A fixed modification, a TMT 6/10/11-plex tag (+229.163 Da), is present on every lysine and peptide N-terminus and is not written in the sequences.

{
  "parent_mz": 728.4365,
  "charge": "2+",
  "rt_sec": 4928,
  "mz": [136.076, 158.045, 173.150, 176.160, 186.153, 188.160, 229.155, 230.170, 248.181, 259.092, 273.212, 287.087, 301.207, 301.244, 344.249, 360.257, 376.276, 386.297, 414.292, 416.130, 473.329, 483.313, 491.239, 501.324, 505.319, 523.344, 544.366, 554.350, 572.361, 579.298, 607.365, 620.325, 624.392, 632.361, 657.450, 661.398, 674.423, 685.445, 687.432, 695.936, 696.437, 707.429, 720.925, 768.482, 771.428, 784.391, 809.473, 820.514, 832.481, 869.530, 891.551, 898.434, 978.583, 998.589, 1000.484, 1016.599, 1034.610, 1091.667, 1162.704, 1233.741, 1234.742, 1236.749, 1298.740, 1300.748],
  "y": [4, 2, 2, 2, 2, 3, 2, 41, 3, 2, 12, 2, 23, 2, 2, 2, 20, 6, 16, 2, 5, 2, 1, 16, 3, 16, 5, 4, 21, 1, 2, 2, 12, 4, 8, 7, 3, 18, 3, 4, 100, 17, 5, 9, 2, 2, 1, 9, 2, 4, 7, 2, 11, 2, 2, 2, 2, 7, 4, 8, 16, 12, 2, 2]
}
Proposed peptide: ALSALM(+15.99)TFK, 0.99
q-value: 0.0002; From protein: Glutamate dehydrogenase, mitochondrial (Gdh, P54385); Precursor neutral mass: 1454.858 Da; Order not fixed by the main ion series: none
Peaks accounted for:
| m/z | ion |
|---|---|
| 696.44 | prec-CH4SO++ |
| 230.17 | whole tag |
| 301.21 | b1 |
| 572.36 | b4 |
| 376.28 | y1 |
| 685.45 | b5 |
| 707.43 | y4-CH4SO |
| 523.34 | y2 |
| 501.32 | b3 |
| 414.29 | b2 |
| 273.21 | a1 |
| 624.39 | y3 |
| 978.58 | y7-CH4SO |
| 820.51 | y5-CH4SO |
| 768.48 | b6-CH4SO |
| 657.45 | a5 |
| 891.55 | y6-CH4SO |
| 1091.67 | y8-CH4SO |
| 386.30 | a2 |
| 473.33 | a3 |
| 544.37 | a4 |
| 869.53 | b7-CH4SO |
| 554.35 | b4-H2O |
| 607.37 | y3-NH3 |
| 832.48 | b6 |
| 483.31 | b3-H2O |
| 1016.60 | b8-CH4SO |
| 771.43 | y4 |

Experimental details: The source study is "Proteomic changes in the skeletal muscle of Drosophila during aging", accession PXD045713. Source organism: Drosophila melanogaster. Sample details: run type: fraction series; strain: w1118; material: thorax (skeletal muscle), male; mixed conditions: age 1 week and 8 weeks; fraction: 15. The peptides result from digestion with trypsin. The instrument in this experiment was Orbitrap Fusion; ions were fragmented by HCD.